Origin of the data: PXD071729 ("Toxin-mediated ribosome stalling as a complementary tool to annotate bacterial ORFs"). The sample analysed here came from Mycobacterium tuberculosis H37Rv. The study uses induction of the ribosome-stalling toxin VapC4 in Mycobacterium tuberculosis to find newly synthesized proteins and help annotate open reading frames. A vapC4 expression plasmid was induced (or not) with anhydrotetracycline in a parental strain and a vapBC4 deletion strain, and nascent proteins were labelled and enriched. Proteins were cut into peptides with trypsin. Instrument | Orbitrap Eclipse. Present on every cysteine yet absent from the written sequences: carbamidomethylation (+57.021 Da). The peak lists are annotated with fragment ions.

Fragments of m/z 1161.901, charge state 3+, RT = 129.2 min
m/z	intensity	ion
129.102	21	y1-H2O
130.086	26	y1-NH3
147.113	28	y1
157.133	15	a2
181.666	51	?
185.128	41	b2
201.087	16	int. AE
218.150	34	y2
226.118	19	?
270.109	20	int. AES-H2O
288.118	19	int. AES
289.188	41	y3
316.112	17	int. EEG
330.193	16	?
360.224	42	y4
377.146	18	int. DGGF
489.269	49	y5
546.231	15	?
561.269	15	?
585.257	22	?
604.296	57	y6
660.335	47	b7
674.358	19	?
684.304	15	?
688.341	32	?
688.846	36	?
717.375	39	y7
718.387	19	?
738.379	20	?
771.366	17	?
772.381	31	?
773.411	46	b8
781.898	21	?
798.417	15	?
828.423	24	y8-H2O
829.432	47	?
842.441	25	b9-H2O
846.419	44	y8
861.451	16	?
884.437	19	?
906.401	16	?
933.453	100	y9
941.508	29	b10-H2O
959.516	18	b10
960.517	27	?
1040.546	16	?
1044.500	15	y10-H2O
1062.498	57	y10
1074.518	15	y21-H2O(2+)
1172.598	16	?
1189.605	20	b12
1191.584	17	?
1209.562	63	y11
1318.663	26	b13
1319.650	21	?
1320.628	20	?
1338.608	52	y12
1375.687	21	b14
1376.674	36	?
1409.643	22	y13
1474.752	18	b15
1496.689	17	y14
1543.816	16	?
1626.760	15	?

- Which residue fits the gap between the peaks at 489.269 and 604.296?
  Gap 115.027: aspartate (D), residue mass 115.027.

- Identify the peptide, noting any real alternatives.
    IAVDGGFLSVTEEGVSILAESAEFESEIDEAAAK - secure, 99%

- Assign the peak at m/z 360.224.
  m/z 360.224 is assigned as y4, that is, the last 4 residues (AAAK), charge 1+.

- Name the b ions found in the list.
  b2, b7, b8, b10, b12, b13, b14 and b15.